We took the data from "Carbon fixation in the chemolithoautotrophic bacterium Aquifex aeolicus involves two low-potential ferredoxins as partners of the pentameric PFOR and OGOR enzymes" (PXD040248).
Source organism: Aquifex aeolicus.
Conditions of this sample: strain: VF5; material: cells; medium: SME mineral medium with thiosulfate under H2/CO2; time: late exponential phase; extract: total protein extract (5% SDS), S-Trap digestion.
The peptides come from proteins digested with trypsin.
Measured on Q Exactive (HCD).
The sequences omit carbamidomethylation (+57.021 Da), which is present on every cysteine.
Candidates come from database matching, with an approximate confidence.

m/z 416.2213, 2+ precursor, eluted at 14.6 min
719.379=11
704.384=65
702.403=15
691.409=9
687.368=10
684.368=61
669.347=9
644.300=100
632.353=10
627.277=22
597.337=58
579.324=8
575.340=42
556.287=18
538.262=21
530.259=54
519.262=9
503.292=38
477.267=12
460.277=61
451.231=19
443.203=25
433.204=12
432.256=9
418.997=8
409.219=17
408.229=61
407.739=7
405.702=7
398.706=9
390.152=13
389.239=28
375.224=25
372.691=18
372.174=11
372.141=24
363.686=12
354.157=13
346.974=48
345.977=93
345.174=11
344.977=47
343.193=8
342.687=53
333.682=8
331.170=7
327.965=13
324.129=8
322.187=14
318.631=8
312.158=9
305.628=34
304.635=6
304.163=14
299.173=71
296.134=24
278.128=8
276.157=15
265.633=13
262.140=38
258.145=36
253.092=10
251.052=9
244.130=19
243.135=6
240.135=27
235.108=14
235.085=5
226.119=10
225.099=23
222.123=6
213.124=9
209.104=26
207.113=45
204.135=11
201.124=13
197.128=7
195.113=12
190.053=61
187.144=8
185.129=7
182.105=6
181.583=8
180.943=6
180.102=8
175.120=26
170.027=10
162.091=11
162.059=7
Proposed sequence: FSHALEK - high, 99%
Mass error: -0.7 ppm | Backbone bonds with an ion: 5 of 6 | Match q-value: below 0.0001 | Source protein: Signal recognition particle protein (ffh, O67615) | Neutral mass: 830.428 Da | Order not shown by the fragments: E6-K7
Fragment ions: 207.113: a2, 235.108: b2, 258.145: y2-H2O, 276.157: y2, 278.128: internal SHA-H2O, 296.134: internal SHA, 299.173: y5 2+, 322.187: internal HAL, 333.682: y6-H2O 2+, 342.687: y6 2+, 354.157: b3-H2O, 389.239: y3, 409.219: internal SHAL, 443.203: b4, 451.231: internal HALE, 460.277: y4, 556.287: b5, 579.324: y5-H2O, 597.337: y5, 684.368: y6
Another precursor seems to contribute: KESILDK (2+, m/z 416.74): 262.140: y2, 345.174: b3, 375.224: y3, 575.340: y5, 704.384: y6